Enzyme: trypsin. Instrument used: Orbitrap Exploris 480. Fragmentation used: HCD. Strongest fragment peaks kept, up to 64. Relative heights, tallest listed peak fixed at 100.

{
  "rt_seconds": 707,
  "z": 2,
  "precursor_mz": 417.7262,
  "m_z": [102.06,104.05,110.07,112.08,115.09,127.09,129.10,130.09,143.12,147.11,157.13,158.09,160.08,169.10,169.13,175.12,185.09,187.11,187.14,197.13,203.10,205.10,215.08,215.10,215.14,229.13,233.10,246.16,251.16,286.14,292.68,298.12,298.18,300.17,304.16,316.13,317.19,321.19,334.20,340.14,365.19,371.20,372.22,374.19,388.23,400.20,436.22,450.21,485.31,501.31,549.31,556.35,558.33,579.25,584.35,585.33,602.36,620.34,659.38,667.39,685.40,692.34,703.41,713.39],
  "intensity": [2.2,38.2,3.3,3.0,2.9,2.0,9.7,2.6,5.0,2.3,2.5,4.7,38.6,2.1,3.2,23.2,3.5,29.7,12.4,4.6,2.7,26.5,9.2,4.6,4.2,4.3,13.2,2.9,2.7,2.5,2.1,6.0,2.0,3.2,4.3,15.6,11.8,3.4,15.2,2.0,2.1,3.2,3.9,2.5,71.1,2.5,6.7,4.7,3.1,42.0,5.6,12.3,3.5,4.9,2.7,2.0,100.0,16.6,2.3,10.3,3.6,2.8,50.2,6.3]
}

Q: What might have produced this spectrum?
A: DVALAM[+15.9949]AK
ID confidence: fairly confident, 90%

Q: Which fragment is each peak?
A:
| m/z | ion |
|---|---|
| 104.05 | imm M |
| 129.10 | y1-H2O |
| 130.09 | y1-NH3 |
| 147.11 | y1 |
| 187.11 | a2 |
| 215.10 | b2 |
| 286.14 | b3 |
| 365.19 | y3 |
| 372.22 | y4-CH4SO |
| 436.22 | y4 |
| 485.31 | y5-CH4SO |
| 549.31 | y5 |
| 556.35 | y6-CH4SO |
| 620.34 | y6 |